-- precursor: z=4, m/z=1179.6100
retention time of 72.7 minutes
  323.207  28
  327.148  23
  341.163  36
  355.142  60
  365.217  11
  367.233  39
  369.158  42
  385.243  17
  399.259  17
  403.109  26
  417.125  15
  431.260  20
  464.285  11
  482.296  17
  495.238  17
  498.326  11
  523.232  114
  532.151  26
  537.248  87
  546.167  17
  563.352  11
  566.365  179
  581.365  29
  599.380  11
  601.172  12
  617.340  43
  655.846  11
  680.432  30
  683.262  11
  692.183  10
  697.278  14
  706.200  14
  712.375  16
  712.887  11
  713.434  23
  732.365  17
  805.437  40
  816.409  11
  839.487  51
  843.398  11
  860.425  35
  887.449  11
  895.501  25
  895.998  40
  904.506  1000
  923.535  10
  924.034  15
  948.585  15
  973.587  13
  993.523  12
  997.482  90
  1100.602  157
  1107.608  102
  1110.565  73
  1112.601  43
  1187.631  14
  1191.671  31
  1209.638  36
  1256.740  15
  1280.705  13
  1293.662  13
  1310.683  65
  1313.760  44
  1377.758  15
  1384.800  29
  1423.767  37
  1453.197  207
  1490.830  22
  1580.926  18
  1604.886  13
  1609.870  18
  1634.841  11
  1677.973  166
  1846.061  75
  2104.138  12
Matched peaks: y4 (431.260), y5 +W (617.340), y6 +D (732.365), y7 +Q (860.425), y8 +H (997.482), y9 +L (1110.565), y10 +V (1209.638), y11 +T (1310.683), y11^2+ (655.846), y12 +L (1423.767), y14 +SV (1609.870), y14^2+ (805.437), y16^2+ +VV (904.506), y7-NH3 (843.398), y11-NH3 (1293.662), y16-H2O^2+ (895.501), y16-NH3^2+ (895.998), internal VVSV (385.243), internal VSVL (399.259)
Best candidate: (+43.01)-YVDGVEVHNAKTKPREEQYNSTYRVVSVLTVLHQDWLNGK
Est. probability: 0.90
Chemical formula: C209H324N60O65

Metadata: Taxon: Homo sapiens. Conditions of this sample: material: serum antibodies; extract: desmoglein affinity column unbound fraction; method: LC-MS/MS, Q Exactive Plus. The spectra were recorded with HCD fragmentation.